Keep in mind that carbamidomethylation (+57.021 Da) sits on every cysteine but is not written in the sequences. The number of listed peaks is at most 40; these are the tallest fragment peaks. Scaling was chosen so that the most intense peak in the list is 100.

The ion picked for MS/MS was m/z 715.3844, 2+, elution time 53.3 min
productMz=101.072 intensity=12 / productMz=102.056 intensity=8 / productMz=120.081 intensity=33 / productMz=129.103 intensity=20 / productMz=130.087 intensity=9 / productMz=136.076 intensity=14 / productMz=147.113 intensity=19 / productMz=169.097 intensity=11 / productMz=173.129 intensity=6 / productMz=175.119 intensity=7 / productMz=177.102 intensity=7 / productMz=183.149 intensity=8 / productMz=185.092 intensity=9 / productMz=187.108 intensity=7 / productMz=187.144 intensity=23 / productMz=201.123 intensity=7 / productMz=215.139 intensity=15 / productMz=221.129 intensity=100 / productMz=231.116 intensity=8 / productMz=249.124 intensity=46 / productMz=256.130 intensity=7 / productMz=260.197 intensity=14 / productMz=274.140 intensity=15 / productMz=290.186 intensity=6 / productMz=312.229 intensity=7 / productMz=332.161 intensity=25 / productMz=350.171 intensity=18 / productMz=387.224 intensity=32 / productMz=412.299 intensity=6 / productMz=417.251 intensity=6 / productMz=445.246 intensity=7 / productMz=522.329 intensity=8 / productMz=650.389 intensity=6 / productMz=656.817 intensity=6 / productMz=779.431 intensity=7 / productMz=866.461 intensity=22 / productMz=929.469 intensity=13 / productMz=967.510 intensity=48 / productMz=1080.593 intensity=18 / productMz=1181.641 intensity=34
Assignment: TFTLTSEQYVLK [99%]
Modified residues: none
Calculated monoisotopic mass: 1428.7500 Da
Mass error: +2.9 ppm
Bonds covered: 9 of 11
Protein match: Lysosomal aspartic protease-like (LOC116286470, A0A6P8H8V3)
Position in protein: 326-337
Observed mass: 1428.754 Da
Annotation: immonium Q (101.072); immonium E (102.056); immonium F (120.081); y1-H2O (129.103); y1-NH3 (130.087); immonium Y (136.076); y1 (147.113); int. TL-CO (187.144); int. TL (215.139); a2 (221.129); b2-H2O (231.116); b2 (249.124); y2 (260.197); b3-H2O (332.161); b3 (350.171); b4-H2O (445.246); y4 (522.329); y5 (650.389); y6 (779.431); y7 (866.461); y8 (967.510); y9 (1080.593); y10 (1181.641)

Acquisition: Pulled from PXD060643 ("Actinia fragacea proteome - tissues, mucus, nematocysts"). Biological source: Actinia fragacea. Conditions of this sample: extract: SDT buffer protein extract, trypsin digest. enzyme=trypsin. Instrument: Q Exactive HF, HCD.